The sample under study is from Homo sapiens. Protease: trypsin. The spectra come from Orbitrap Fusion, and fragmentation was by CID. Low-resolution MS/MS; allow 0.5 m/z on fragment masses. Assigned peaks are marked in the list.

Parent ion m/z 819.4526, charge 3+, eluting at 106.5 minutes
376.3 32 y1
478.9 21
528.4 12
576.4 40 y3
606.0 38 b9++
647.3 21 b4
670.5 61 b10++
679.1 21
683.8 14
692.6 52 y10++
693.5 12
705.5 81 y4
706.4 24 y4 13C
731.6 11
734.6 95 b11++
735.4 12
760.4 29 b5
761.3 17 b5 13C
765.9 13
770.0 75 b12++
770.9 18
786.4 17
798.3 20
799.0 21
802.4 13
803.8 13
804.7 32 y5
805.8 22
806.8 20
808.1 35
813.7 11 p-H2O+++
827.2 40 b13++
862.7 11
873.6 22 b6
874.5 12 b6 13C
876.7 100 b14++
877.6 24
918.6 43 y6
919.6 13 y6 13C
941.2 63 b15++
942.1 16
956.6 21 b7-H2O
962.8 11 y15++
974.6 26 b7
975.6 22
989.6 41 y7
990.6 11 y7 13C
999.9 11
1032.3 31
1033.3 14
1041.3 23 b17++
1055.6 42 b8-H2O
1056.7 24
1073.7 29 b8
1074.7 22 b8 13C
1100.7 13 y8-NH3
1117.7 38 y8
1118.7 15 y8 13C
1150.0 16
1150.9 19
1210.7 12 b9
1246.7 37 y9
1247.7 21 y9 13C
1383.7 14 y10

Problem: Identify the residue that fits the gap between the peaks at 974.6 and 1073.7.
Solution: Taking the difference yields 99.1, in agreement with valine (V), residue mass 99.1.

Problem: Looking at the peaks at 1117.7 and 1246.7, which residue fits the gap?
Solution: gap=129.0; residue=glutamate (E); residue mass=129.0

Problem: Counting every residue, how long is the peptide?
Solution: Residues: 18.

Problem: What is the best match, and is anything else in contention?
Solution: (tmt)-SSENILTVHEQANVESLK(tmt) (firm)

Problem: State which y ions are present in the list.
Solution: y1, y3, y4, y5, y6, y7, y8, y9, y10 and y15.

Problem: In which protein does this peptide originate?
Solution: Deoxynucleotidyltransferase terminal-interacting protein 2 (DNTTIP2, Q5QJE6), residues 273 to 290.